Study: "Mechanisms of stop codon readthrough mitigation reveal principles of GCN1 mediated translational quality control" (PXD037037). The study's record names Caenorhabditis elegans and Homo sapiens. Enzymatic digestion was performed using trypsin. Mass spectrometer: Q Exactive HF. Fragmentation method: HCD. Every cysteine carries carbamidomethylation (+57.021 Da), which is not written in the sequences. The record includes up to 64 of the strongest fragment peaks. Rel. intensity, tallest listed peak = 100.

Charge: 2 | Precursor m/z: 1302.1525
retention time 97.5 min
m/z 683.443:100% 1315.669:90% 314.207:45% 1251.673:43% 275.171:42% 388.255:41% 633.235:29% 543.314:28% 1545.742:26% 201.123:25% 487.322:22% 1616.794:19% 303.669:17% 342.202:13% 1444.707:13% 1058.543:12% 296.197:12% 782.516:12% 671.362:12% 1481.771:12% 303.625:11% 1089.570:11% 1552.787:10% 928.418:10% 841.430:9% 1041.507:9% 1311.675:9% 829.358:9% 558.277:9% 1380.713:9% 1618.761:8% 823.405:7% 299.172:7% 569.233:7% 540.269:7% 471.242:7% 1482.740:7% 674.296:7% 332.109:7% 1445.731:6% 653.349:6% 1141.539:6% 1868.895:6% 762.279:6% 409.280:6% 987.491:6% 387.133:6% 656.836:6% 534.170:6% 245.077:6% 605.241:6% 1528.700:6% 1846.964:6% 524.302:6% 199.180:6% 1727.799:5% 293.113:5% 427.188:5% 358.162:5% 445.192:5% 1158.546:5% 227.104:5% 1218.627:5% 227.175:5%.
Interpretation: SILIDESTQATEPECM(ox)VPVVLGAK 99%
Calculated monoisotopic mass: 2602.2870 Da
Precursor mass error: +1.3 ppm
Matched intensity: 76%
Measured neutral mass: 2602.290 Da
Ion assignments: 683.443 [y7], 1315.669 [y12], 314.207 [b3], 1251.673 [y12-CH4SO], 275.171 [y3], 388.255 [y4], 633.235 [internal PECM(ox)V], 1545.742 [y14], 201.123 [b2], 487.322 [y5], 1616.794 [y15], 342.202 [internal LID], 1444.707 [y13], 1058.543 [b10], 296.197 [b3-H2O], 782.516 [y8], 671.362 [b6], 1481.771 [y14-CH4SO], 1089.570 [y10], 841.430 [b8-H2O], 1041.507 [b10-NH3], 1380.713 [y13-CH4SO], 471.242 [internal LIDE], 332.109 [internal DES], 653.349 [b6-H2O], 409.280 [b4-H2O], 987.491 [b9], 387.133 [internal PEC], 534.170 [internal PECM(ox)], 245.077 [internal DE], 524.302 [b5-H2O], 199.180 [internal IL-CO], 358.162 [internal IDE], 445.192 [internal IDES], 227.104 [internal EP], 1218.627 [y11], 227.175 [internal IL]